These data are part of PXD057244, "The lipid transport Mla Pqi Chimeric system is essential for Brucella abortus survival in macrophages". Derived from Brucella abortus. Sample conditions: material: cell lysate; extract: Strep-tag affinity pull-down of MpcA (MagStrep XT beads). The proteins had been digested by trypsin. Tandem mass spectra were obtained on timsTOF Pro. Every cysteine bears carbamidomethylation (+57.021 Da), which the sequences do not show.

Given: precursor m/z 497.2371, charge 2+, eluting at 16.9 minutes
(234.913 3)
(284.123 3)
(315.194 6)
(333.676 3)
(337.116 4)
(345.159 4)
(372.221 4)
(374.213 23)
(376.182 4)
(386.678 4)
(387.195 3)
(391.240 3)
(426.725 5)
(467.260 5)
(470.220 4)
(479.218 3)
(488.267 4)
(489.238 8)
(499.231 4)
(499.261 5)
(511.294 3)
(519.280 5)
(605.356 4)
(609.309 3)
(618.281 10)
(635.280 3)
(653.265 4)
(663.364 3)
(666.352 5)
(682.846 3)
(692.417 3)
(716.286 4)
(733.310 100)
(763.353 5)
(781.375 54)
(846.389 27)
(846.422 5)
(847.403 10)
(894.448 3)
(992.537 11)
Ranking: {"FLDEDQAR": "99%"}
Modified residues: none | Theoretical neutral mass: 992.4563 Da | Share of listed intensity explained: 48% | Bonds covered: 5 of 7 | From protein: DNA topoisomerase 1 (topA, Q578A3) | Organism: Brucella abortus | Order not shown by the fragments: Q6-R8
Annotation:
(234.913 3) [none]
(284.123 3) [none]
(315.194 6) [none]
(333.676 3) [none]
(337.116 4) [none]
(345.159 4) [none]
(372.221 4) [none]
(374.213 23) [y3]
(376.182 4) [b3]
(386.678 4) [none]
(387.195 3) [none]
(391.240 3) [none]
(426.725 5) [none]
(467.260 5) [none]
(470.220 4) [none]
(479.218 3) [none]
(488.267 4) [none]
(489.238 8) [y4]
(499.231 4) [none]
(499.261 5) [none]
(511.294 3) [none]
(519.280 5) [none]
(605.356 4) [none]
(609.309 3) [none]
(618.281 10) [y5]
(635.280 3) [none]
(653.265 4) [none]
(663.364 3) [none]
(666.352 5) [none]
(682.846 3) [none]
(692.417 3) [none]
(716.286 4) [y6-NH3]
(733.310 100) [y6]
(763.353 5) [none]
(781.375 54) [none]
(846.389 27) [y7]
(846.422 5) [none]
(847.403 10) [none]
(894.448 3) [none]
(992.537 11) [none]